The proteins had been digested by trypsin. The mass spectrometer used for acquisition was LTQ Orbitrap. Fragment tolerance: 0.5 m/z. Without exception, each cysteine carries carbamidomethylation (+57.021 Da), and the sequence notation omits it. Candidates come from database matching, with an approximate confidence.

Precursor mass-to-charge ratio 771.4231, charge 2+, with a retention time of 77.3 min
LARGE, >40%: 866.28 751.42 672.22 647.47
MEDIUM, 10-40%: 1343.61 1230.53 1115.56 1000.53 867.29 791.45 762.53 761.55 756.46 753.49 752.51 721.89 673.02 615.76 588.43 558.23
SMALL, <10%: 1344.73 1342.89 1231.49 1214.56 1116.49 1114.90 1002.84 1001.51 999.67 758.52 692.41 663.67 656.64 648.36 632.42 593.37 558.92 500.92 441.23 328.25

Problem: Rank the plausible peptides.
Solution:
  VVLDDK(+6)DYFLFR(+6): very strong, 99%

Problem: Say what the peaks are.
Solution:
672.22,y10++
751.42,y5
866.28,y6
1230.53,y9
1115.56,y8
1000.53,y7
721.89,y11++
558.23,y8++
615.76,y9++
1343.61,y10
752.51,y5 13C
588.43,y4
867.29,y6 13C
791.45,b7
500.92,y7++
1001.51,y7 13C
441.23,y3
328.25,y2
1116.49,y8 13C
1231.49,y9 13C
1214.56,b10

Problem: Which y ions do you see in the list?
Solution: y2, y3, y4, y5, y6, y7, y8, y9, y10 and y11.